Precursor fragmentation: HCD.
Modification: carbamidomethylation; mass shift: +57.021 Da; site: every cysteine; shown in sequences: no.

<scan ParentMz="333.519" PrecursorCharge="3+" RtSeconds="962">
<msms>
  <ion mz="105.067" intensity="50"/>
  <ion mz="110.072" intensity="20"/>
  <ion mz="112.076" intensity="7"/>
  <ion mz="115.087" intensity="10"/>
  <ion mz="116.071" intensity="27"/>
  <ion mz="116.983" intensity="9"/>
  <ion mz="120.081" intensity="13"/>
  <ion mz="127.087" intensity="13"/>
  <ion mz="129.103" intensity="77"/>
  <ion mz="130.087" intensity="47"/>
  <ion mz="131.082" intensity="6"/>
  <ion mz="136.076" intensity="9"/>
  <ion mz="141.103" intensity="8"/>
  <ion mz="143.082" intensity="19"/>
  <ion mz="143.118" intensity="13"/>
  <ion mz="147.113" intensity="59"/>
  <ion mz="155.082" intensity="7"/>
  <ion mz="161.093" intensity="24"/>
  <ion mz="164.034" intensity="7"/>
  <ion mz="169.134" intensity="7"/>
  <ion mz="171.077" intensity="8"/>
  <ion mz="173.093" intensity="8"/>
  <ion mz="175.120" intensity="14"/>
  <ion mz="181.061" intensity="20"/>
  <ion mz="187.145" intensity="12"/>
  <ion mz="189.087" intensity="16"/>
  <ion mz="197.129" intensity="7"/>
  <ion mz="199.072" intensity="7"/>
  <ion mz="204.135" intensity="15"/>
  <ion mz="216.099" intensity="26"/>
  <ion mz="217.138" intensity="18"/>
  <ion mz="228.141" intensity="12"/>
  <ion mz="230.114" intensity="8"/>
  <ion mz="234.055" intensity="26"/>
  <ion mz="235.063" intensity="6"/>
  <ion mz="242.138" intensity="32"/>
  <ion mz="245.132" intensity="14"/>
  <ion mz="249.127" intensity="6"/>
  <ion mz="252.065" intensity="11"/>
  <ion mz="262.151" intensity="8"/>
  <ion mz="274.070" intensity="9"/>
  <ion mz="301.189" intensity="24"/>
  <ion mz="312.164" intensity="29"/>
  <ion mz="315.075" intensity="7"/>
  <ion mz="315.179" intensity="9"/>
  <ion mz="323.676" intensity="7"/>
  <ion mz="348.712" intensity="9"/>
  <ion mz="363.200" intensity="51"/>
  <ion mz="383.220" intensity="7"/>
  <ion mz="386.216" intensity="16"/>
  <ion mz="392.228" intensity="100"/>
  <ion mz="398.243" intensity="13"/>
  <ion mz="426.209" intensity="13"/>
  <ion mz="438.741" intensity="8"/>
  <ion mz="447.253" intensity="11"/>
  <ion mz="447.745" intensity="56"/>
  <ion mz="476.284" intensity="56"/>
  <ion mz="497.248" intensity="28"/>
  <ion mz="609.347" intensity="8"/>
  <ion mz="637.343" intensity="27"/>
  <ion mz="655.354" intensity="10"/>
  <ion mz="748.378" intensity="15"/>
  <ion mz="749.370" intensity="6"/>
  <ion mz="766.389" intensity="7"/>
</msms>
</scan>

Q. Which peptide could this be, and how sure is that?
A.
#1 SQSARAPPGK (prob. 99%)

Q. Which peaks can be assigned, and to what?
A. 392.228 y8++, 129.103 y1-H2O, 147.113 y1, 447.745 y9-NH3++, 130.087 y1-NH3, 216.099 b2, 301.189 y3, 386.216 int SARA, 204.135 y2, 398.243 y4, 447.253 y9-H2O++, 315.179 int SAR, 348.712 y7++, 199.072 b2-NH3, 383.220 y8-H2O++

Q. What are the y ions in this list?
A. y1, y2, y3, y4, y7 and y8.